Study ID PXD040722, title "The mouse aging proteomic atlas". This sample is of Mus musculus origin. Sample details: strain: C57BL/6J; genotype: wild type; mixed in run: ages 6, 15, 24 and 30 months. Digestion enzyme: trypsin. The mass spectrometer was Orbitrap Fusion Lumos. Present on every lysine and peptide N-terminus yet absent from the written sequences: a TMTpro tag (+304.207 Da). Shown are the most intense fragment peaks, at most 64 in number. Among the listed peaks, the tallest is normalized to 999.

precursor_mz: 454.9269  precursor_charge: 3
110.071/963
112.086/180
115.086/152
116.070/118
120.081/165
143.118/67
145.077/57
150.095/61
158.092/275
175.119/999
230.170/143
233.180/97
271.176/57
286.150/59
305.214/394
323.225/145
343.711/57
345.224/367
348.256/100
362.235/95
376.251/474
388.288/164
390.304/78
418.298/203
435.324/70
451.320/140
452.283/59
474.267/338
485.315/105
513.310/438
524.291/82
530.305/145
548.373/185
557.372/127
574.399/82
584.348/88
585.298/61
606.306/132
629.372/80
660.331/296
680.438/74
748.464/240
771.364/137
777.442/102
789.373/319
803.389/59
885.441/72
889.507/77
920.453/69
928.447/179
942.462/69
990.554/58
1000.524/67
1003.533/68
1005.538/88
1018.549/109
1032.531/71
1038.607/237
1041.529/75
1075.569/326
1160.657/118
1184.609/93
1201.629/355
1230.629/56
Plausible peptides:
* LREGEEGLR (99%)
Modifications: only the fixed ones; Molecular formula: C51[13C]7H100N16[15N]2O19; Theoretical neutral mass: 1361.7588 Da; Mass error: +0.1 ppm; Intensity explained: 43%; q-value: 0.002; From protein: Teneurin-4 (Tenm4, Q3UHK6); Location: 2712-2720; Neutral mass: 1361.759 Da
Explained peaks:
112.086  imm R-NH3
158.092  y1-NH3
175.119  y1
271.176  y2-NH3
305.214  tag ion
343.711  b3-NH3^2
345.224  y3
390.304  a1
418.298  b1
474.267  y4
557.372  b2-NH3
574.399  b2
585.298  y5-H2O
660.331  y6
771.364  y7-H2O
789.373  y7
889.507  b5
928.447  y8-NH3
990.554  a6
1018.549  b6
1075.569  b7